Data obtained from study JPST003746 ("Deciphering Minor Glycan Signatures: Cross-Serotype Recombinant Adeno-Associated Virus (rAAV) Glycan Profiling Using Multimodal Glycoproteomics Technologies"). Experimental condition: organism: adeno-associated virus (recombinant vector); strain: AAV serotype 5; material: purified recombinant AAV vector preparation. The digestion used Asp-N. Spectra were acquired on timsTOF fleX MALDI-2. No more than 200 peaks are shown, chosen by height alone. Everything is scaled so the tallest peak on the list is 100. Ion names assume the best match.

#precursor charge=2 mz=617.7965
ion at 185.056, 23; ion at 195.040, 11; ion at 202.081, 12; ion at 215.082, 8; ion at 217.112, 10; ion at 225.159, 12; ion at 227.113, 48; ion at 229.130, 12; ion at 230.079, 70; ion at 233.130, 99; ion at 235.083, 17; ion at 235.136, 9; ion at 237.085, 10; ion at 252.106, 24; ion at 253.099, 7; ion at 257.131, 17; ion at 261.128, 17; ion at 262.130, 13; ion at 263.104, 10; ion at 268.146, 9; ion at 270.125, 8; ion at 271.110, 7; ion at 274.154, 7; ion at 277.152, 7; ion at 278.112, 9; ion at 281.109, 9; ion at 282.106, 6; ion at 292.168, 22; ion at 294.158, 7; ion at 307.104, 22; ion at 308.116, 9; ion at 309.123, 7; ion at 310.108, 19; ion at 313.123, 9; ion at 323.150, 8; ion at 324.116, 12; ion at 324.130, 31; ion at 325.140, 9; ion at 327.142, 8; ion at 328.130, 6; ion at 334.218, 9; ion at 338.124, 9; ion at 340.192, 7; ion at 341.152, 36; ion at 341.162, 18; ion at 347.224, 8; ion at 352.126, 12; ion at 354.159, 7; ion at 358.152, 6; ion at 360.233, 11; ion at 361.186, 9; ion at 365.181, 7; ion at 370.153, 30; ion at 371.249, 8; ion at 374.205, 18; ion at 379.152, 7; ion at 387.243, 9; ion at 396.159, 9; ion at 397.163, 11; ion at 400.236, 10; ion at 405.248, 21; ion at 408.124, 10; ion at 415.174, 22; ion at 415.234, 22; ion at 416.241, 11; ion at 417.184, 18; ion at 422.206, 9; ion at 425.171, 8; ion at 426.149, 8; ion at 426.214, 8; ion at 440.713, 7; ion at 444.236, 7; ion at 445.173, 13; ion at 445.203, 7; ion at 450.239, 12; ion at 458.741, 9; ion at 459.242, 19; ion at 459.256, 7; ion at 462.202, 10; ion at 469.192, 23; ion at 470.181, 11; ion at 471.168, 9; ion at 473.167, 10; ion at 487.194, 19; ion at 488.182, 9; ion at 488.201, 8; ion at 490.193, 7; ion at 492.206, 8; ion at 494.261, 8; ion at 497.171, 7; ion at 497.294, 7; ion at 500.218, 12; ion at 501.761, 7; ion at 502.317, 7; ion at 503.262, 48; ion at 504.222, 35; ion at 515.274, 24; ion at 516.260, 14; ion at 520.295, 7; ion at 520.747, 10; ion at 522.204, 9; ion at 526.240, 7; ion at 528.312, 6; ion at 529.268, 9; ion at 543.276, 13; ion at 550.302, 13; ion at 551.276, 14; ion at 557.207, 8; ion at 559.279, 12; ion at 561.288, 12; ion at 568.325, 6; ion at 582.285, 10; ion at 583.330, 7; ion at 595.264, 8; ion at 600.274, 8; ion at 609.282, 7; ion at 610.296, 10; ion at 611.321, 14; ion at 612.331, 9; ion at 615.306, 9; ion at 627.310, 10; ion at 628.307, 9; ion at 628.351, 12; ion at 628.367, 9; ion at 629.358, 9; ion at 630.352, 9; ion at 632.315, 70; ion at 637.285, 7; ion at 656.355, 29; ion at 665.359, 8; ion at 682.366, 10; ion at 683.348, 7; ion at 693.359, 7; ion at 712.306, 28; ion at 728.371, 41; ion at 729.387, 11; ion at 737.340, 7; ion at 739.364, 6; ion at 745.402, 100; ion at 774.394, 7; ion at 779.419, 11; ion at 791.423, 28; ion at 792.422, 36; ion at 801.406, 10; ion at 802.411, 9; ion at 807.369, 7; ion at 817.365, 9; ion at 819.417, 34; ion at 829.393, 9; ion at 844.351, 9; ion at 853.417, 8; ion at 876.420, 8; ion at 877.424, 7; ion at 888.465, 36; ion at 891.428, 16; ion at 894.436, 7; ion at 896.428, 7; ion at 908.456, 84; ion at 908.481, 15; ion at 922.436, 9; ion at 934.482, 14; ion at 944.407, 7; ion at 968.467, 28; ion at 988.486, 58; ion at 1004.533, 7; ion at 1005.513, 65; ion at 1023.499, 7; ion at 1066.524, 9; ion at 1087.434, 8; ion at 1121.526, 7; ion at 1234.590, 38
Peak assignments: y2 (227.113), y3 (341.152), y4 (504.222), y5 (632.315), y6 (745.402), y7 (908.456), y8 (1005.513), y8^2 (503.262), b2 (230.079), b4 (490.193), b7 (894.436), y3-NH3 (324.130), y4-NH3 (487.194), y6-NH3 (728.371), y7-NH3 (891.428), y8-NH3 (988.486), b3-NH3 (310.108), b4-NH3 (473.167), b7-H2O (876.420), a2 (202.081), precursor-NH3^2 (609.282), precursor (1234.590), int. PYL (374.205), int. YLK (405.248), int. YNH (415.174), y4-NH3 M+1 (488.201), b7-H2O M+1 (877.424)
Peptide candidates:
#1 DNPYLKYNHA	high, 99%
Modified residues: none; Chemical formula: C56H79N15O17; Explained intensity: 35%